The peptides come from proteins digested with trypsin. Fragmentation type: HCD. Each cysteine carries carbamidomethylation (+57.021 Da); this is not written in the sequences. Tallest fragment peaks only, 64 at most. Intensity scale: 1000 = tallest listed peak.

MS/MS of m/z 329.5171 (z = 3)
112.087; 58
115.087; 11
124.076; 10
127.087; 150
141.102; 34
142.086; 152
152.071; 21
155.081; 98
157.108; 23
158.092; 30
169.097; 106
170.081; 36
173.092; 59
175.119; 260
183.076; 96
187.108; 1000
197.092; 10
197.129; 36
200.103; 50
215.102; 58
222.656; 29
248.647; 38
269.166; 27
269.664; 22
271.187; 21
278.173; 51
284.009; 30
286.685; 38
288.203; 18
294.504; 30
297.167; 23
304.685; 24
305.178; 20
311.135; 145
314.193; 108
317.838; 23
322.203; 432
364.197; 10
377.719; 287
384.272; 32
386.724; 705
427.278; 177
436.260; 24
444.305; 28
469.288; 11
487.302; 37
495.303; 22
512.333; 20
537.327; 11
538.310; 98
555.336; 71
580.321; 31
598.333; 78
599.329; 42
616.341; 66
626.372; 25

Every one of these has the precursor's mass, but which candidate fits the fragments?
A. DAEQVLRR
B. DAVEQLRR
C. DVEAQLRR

Best fit: C
The b and y ion matches total 4 for A, 5 for B and 8 for C.

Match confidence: high, 99%
Explained peaks:
y(1): 175.119
y(3): 444.305
y(3)++: 222.656
y(4)++: 286.685
y(5)++: 322.203
y(6)++: 386.724
y(7)++: 436.260
b(2): 215.102
y(1)-H2O: 157.108
y(1)-NH3: 158.092
y(2)-NH3: 314.193
y(3)-NH3: 427.278
y(4)-NH3: 555.336
y(4)-NH3++: 278.173
y(5)-NH3: 626.372
y(6)-H2O++: 377.719
b(2)-H2O: 197.092
a(2): 187.108
int. AQ: 200.103
int. AQLR: 469.288
imm R-NH3: 112.087